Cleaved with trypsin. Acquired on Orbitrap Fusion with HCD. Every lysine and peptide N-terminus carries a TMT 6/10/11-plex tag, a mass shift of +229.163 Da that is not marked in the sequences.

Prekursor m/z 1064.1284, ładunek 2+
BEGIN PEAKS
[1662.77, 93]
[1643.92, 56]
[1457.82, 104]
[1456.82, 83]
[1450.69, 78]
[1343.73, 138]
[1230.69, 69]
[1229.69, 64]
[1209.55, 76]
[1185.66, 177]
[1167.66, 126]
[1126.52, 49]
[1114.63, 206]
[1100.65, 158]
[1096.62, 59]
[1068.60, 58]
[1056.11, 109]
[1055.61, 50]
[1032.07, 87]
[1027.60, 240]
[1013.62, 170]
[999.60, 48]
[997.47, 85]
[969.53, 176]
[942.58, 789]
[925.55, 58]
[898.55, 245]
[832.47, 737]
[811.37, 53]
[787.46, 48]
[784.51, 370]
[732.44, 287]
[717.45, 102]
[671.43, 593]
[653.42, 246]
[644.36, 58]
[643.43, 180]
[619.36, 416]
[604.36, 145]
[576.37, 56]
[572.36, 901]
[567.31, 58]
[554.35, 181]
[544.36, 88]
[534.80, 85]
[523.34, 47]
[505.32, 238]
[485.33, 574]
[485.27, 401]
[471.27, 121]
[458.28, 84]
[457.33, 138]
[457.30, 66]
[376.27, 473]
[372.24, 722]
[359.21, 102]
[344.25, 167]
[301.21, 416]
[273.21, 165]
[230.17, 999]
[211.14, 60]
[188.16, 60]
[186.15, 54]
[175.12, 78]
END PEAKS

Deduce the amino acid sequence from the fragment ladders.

Precursor record: m/z 1064.1284 | charge 2+ | neutral mass 2126.242 Da.

y ions read from the C-terminal end; the starting point is water plus a proton (19.018):
y1 376.27: +357.25 = K(+229.16)
y2 505.32: +129.05 = E
y3 619.36: +114.04 = N
y4 732.44: +113.08 = L/I
y6 942.58: +210.14 = tentatively L/I + P, order unknown
y7 1013.62: +71.04 = A
y8 1100.65: +87.03 = S
y9 1229.69: +129.04 = E
y10 1343.73: +114.04 = N
y11 1456.82: +113.09 = L/I
The whole peptide (MH+) lies 670.43 above the last y ion, matching a gap of unknown composition

b ions: N-terminus first, starting mass one proton (1.007):
b1 301.21: +300.20 = A with the terminal +229.16
b2 372.24: +71.03 = A
b3 485.33: +113.09 = L/I
b4 572.36: +87.03 = S
b5 671.43: +99.07 = V
b6 784.51: +113.08 = L/I
b7 898.55: +114.04 = N
b8 1027.60: +129.05 = E
b9 1114.63: +87.03 = S
b10 1185.66: +71.03 = A

So far the sequence reads AALSVLNESA[gap 210.14]LNEK, with masses in place of the unread parts. L = Leu or Ile.

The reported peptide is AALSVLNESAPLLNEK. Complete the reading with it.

PL weighs 210.137, for the gap of 210.14.
Calculated mass 2126.235 Da; observed 2126.242 Da.

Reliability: 0.99
Peaks accounted for: 376.27: y1+, 505.32: y2+, 619.36: y3+, 732.44: y4+, 942.58: y6+, 1013.62: y7+, 1100.65: y8+, 1229.69: y9+, 1343.73: y10+, 1456.82: y11+, 301.21: b1+, 372.24: b2+, 485.33: b3+, 572.36: b4+, 671.43: b5+, 784.51: b6+, 898.55: b7+, 1027.60: b8+, 1114.63: b9+, 1185.66: b10+, 925.55: y6-NH3+, 554.35: b4-H2O+, 653.42: b5-H2O+, 1096.62: b9-H2O+, 1167.66: b10-H2O+, 273.21: a1+, 344.25: a2+, 457.33: a3+, 544.36: a4+, 643.43: a5+, 999.60: a8+, 1055.61: prec-NH3++, 211.14: int PL, 567.31: int PLLNE, 230.17: intact tag, 1056.11: prec-NH3++ M+1, 1230.69: y9+ M+1, 1457.82: y11+ M+1
Looks chimeric with: LNFIDHVVGNQPDLQM(ox)ESVASWYER, charge 3, m/z 1064.86; its peaks: 175.12: y1+, 457.30: b2+, 604.36: b3+, 717.45: b4+, 811.37: y6+, 832.47: b5+, 969.53: b6+, 997.47: y8+, 1068.60: b7+, 1126.52: y9+